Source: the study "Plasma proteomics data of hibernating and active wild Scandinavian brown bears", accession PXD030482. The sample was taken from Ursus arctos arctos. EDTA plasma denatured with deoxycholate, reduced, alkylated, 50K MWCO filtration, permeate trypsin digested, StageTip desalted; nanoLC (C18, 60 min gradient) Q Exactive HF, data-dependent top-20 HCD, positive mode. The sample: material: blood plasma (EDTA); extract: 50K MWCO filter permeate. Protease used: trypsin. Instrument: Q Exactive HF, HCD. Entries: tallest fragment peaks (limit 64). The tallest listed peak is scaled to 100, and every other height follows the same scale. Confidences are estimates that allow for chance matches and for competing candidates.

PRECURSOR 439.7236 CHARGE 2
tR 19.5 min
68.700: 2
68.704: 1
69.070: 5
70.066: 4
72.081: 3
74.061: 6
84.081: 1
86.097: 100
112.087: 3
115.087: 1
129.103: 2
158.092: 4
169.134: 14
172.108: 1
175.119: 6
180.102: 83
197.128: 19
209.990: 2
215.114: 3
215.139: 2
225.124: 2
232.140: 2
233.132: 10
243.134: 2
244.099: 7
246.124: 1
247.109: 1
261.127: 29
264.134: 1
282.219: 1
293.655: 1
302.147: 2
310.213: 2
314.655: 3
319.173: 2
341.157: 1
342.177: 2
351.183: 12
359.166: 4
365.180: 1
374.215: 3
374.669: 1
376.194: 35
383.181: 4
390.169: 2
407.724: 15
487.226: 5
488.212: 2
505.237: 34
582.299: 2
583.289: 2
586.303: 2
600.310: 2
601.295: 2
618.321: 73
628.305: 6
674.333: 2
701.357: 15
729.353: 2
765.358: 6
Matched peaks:
175.119 y1
232.140 y2
319.173 y3
376.194 y4
505.237 y5
618.321 y6
765.358 y7
383.181 y7++
261.127 b2
374.215 b3
158.092 y1-NH3
215.114 y2-NH3
302.147 y3-NH3
359.166 y4-NH3
487.226 y5-H2O
488.212 y5-NH3
600.310 y6-H2O
601.295 y6-NH3
701.357 y7-CH4SO
351.183 y7-CH4SO++
374.669 y7-NH3++
197.128 b2-CH4SO
310.213 b3-CH4SO
233.132 a2
407.724 parent-CH4SO++
215.139 internal-LE-CO
225.124 internal-LE-H2O
243.134 internal-LE
390.169 internal-M[Oxidation]LE
86.097 imm. L/I
112.087 imm. R-NH3
Suggested sequence: IM[Oxidation]LEGSGR
How sure: secure, 99%
Modifications: oxidation on M2; Formula: C35H63N11O13S; Monoisotopic mass: 877.4328 Da; Cleavages seen: 7 of 7; Precursor neutral mass: 877.433 Da; Stretches of unproven order: none